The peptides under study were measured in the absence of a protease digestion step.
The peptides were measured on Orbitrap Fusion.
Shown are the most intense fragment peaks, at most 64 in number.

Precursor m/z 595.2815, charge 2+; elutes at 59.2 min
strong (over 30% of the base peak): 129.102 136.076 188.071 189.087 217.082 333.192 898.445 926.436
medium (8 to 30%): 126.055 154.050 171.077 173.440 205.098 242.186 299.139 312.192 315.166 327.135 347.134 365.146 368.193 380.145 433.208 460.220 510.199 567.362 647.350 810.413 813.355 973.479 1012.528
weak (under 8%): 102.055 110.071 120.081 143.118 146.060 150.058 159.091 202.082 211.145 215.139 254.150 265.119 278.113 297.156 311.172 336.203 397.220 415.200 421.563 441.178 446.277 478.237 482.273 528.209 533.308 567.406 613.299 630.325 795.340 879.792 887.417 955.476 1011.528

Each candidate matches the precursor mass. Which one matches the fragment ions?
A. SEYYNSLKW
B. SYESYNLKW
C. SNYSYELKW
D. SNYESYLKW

Choice A, SEYYNSLKW. Compare the matched b and y ions: 9 for A, 5 for B, 5 for C and 5 for D.

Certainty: confident, 99%
Marked peaks: 205.10: y1 | 333.19: y2 | 446.28: y3 | 533.31: y4 | 647.35: y5 | 810.41: y6 | 973.48: y7 | 217.08: b2 | 380.15: b3 | 630.33: y5-17 | 955.48: y7-18 | 478.24: y7-18^2 | 189.09: a2 | 297.16: internal NSL-18 | 315.17: internal NSL | 347.13: internal YNS-18 | 365.15: internal YNS | 441.18: internal YYN | 528.21: internal YYNS | 102.06: immonium E | 136.08: immonium Y | 159.09: immonium W